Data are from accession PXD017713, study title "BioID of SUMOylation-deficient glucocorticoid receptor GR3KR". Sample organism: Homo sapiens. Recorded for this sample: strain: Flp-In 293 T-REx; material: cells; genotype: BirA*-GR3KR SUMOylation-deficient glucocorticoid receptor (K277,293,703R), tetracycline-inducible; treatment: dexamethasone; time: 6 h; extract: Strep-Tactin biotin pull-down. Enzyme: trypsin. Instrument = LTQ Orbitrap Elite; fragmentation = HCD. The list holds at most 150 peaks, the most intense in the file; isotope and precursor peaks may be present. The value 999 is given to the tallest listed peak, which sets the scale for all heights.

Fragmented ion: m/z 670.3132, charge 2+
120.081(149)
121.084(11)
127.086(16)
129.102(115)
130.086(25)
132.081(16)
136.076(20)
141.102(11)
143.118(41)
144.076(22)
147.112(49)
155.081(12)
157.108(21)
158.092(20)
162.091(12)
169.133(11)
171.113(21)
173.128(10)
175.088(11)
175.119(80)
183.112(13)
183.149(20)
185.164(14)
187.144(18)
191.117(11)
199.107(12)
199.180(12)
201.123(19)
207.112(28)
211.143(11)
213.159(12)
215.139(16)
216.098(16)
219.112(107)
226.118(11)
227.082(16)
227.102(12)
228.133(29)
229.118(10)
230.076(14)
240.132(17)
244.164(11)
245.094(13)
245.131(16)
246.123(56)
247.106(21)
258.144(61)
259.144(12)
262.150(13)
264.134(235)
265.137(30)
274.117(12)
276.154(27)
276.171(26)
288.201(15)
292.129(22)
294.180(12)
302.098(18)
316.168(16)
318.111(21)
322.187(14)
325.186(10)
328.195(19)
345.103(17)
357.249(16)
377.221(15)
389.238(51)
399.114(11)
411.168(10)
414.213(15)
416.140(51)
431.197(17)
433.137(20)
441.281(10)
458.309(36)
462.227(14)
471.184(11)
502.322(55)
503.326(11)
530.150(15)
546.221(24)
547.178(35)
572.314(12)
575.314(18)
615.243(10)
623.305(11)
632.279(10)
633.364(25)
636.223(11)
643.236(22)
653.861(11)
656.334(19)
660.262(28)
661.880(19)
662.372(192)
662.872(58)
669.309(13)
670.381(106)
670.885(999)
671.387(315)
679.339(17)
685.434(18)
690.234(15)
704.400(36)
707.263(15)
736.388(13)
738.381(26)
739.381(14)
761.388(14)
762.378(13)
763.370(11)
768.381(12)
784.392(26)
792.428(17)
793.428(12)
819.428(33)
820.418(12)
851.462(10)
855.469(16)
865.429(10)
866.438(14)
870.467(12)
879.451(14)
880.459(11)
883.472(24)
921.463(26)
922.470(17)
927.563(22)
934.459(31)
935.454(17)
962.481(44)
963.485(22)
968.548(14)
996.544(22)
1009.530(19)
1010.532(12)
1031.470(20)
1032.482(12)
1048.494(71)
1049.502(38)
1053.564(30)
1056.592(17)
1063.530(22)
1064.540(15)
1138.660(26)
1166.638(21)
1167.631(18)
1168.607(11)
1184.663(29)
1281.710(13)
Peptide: [Carbamidomethyl]-SFNDDAMLIEK
Conf.: moderate, 70%
Measured neutral mass: 1338.612 Da
What each peak is:
y1: 147.112
y2: 276.154
y3: 389.238
y4: 502.322
y5: 633.364
y6: 704.400
y7: 819.428
y8: 934.459
y9: 1048.494
b2: 292.129
b5: 636.223
b6: 707.263
y1-H2O: 129.102
y1-NH3: 130.086
y2-H2O: 258.144
y9-NH3: 1031.470
b2-H2O: 274.117
b6-NH3: 690.234
a2: 264.134
internal DDA: 302.098
internal AML: 316.168
internal DAM: 318.111
internal NDD: 345.103
internal NDDA: 416.140
internal DAML: 431.197
internal DDAM: 433.137
imm(F): 120.081
imm(F) M+1: 121.084
y2-H2O M+1: 259.144
a2 M+1: 265.137
y4 M+1: 503.326
y9-NH3 M+1: 1032.482
y9 M+1: 1049.502